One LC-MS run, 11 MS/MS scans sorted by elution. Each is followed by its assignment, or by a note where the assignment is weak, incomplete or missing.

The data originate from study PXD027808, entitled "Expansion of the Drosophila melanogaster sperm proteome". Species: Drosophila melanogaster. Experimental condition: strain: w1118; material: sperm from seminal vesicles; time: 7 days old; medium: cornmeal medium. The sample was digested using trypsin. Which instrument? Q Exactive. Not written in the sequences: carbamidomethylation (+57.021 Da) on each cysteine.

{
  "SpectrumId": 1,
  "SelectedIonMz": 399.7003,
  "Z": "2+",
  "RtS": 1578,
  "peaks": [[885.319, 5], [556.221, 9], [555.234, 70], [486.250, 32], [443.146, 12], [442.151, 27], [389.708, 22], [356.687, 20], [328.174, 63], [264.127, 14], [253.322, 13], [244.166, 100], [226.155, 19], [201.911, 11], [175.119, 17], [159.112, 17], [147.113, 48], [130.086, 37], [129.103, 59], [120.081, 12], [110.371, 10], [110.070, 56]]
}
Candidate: SGHCIPK (confidence 70%)
Annotation:
- imm(H), 110.070
- y1-H2O, 129.103
- y1-NH3, 130.086
- y1, 147.113
- y2-H2O, 226.155
- y2, 244.166
- b4, 442.151
- b5, 555.234

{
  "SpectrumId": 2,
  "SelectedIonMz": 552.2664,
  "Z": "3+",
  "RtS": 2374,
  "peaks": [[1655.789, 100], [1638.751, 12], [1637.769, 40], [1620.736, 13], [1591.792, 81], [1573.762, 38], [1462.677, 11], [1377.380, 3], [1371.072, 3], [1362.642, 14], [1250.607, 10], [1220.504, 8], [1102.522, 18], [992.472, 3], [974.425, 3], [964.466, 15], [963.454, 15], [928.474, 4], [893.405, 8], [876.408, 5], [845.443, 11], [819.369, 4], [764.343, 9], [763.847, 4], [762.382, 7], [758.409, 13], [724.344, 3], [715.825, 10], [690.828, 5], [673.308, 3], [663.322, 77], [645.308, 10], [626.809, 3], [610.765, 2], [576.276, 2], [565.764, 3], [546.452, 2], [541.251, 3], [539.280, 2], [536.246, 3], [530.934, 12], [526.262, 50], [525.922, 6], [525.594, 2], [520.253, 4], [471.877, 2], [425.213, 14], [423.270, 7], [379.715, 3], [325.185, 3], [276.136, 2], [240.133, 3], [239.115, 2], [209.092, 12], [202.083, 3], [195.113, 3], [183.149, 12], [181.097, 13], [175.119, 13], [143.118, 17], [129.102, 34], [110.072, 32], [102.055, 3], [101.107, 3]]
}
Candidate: KM[Oxidation]ESSLSNVHTSYR (confidence 99%)
Annotation:
- a1, 101.107
- imm(E), 102.055
- imm(H), 110.072
- y1, 175.119
- b2, 276.136
- y3, 425.213
- y4, 526.262
- parent-CH4SO+++, 530.934
- y5-H2O, 645.308
- y5, 663.322
- y6, 762.382
- y13++, 763.847
- b8, 893.405
- b9-CH4SO, 928.474
- y8, 963.454
- b9, 992.472
- y11, 1250.607
- y12-NH3, 1362.642
- b13-H2O, 1462.677

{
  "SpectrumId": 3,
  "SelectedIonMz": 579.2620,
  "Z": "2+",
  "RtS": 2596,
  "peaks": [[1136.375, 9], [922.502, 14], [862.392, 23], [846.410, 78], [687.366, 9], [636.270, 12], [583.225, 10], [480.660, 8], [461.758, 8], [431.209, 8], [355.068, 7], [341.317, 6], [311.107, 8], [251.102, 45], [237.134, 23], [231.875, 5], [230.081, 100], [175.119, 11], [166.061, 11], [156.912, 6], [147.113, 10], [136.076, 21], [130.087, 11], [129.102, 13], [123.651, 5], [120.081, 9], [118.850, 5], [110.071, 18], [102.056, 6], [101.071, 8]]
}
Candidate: unknown

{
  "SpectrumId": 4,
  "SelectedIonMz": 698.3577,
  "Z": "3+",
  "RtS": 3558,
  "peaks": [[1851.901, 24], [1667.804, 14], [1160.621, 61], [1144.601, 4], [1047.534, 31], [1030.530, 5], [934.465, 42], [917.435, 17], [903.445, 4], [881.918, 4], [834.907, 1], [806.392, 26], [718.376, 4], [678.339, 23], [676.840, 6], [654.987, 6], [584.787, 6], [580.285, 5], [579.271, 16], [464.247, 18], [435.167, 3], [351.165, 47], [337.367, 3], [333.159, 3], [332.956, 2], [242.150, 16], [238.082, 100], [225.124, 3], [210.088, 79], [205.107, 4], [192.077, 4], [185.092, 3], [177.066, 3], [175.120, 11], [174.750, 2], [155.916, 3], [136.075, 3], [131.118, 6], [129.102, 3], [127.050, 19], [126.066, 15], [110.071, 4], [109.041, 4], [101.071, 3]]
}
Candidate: LQALGEEHAQIKQDIEDR (confidence 85%)
Annotation:
- imm(Q), 101.071
- imm(H), 110.071
- y1, 175.120
- b2-NH3, 225.124
- b2, 242.150
- y11++, 676.840
- y7, 903.445
- y9, 1144.601
- y14, 1667.804
- y16, 1851.901

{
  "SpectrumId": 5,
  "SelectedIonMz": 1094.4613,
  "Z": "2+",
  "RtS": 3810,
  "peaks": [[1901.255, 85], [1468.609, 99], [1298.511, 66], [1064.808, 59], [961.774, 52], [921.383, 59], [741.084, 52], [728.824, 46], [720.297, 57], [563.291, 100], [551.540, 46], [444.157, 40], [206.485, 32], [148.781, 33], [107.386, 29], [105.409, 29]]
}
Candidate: CPEGYLGLSCEQCAPGYAR (confidence 60%)
Annotation:
- b4, 444.157
- y5, 563.291
- b6, 720.297
- y11, 1298.511
- y13, 1468.609

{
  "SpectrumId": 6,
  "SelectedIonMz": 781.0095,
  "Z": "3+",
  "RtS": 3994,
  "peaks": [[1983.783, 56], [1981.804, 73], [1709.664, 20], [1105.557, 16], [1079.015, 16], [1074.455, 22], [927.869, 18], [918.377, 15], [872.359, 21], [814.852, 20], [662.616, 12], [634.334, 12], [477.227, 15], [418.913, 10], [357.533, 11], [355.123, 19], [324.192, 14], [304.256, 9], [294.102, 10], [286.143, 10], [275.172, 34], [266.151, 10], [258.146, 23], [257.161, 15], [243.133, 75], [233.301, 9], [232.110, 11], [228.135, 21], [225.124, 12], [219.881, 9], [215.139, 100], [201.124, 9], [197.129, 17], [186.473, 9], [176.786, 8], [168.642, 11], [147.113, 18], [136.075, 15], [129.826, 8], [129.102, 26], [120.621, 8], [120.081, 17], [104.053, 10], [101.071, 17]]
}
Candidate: ELVQQDFFEMHTNNMSDQK (confidence 90%)
Annotation:
- imm(Q), 101.071
- imm(M), 104.053
- imm(F), 120.081
- y1-H2O, 129.102
- y1, 147.113
- a2, 215.139
- b2-H2O, 225.124
- internal-VQ, 228.135
- b2, 243.133
- y2-H2O, 257.161
- y2-NH3, 258.146
- y2, 275.172
- b3-H2O, 324.192
- y4, 477.227
- y13++, 814.852
- y14++, 872.359
- y15-NH3++, 927.869
- y9, 1074.455
- y16-H2O, 1981.804

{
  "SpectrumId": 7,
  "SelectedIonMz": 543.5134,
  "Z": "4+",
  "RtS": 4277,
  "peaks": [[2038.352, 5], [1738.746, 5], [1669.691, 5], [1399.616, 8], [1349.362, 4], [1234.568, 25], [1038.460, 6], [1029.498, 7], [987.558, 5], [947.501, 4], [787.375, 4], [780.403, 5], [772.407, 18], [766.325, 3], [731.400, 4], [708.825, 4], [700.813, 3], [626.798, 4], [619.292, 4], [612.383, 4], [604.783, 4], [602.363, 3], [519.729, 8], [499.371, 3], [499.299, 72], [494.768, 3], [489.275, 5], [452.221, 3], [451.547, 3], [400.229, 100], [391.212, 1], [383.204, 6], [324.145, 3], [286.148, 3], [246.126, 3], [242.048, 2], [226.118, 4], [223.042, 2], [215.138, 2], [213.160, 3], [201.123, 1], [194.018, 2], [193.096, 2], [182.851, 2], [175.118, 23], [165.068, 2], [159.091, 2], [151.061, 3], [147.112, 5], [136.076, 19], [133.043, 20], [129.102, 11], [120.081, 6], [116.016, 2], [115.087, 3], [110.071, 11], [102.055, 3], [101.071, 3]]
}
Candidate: KKCDLYDDLTM[Oxidation]CIVPQR (confidence 99%)
Annotation:
- imm(Q), 101.071
- b2++, 129.102
- imm(C(cam)), 133.043
- imm(Y), 136.076
- y1, 175.118
- internal-IV, 213.160
- internal-LT, 215.138
- internal-PQ, 226.118
- y2-NH3, 286.148
- y3-NH3, 383.204
- y3, 400.229
- y4, 499.299
- b8++, 519.729
- y5, 612.383
- b10++, 626.798
- y6, 772.407
- b8, 1038.460
- b10-H2O, 1234.568
- b11, 1399.616

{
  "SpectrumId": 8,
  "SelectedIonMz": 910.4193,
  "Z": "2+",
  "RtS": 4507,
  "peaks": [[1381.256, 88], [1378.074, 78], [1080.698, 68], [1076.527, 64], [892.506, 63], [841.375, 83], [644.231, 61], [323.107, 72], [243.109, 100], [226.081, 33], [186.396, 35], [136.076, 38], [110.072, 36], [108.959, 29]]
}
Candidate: not identified

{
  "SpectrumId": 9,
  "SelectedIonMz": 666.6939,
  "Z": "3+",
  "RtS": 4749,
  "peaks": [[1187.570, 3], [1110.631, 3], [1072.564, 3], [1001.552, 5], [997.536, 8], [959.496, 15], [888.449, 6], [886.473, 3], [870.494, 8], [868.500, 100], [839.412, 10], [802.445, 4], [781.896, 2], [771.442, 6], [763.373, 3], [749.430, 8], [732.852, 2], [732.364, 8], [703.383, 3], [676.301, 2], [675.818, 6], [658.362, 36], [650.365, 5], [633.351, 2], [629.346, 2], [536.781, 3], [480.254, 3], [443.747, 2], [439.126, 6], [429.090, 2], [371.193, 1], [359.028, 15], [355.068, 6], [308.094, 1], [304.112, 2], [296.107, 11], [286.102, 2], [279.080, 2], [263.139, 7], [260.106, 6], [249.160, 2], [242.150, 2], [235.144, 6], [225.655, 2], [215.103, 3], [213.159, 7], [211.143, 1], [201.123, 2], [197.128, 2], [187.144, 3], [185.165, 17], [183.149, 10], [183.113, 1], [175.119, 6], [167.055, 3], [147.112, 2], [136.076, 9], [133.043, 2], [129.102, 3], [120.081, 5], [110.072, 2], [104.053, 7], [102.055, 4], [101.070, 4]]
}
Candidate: LVTSDIMQLEPLGANQIR (confidence 90%)
Annotation:
- imm(Q), 101.070
- imm(E), 102.055
- imm(M), 104.053
- y1, 175.119
- internal-VT-H2O, 183.113
- internal-PL-CO, 183.149
- a2, 185.165
- internal-VT, 201.123
- internal-PL, 211.143
- b2, 213.159
- internal-QL, 242.150
- internal-MQ, 260.106
- internal-TSD-H2O, 286.102
- internal-TSD, 304.112
- internal-QLE, 371.193
- b6, 629.346
- y6, 658.362
- y7, 771.442
- y8, 868.500
- b8, 888.449
- y9, 997.536
- b9, 1001.552
- y10, 1110.631

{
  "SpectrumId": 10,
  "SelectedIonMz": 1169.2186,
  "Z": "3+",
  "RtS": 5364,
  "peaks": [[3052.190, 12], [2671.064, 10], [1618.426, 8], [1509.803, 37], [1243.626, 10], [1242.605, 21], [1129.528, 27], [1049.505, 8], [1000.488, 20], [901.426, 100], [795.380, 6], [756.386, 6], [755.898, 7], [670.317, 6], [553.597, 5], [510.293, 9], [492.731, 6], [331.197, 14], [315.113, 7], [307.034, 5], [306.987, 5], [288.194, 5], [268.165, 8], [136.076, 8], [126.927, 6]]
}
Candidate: none found

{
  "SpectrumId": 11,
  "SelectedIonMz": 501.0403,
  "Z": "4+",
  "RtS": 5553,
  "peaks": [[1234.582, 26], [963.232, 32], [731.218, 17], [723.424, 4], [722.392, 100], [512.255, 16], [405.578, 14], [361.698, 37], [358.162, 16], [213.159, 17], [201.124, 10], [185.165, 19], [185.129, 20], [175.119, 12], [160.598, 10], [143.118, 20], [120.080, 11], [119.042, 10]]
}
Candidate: VLVEELAILAVEPIEAHR (confidence 60%)
Annotation:
- y1, 175.119
- internal-LA, 185.129
- a2, 185.165
- b2, 213.159
- internal-VEE, 358.162
- y6++, 361.698
- y4, 512.255
- y6, 722.392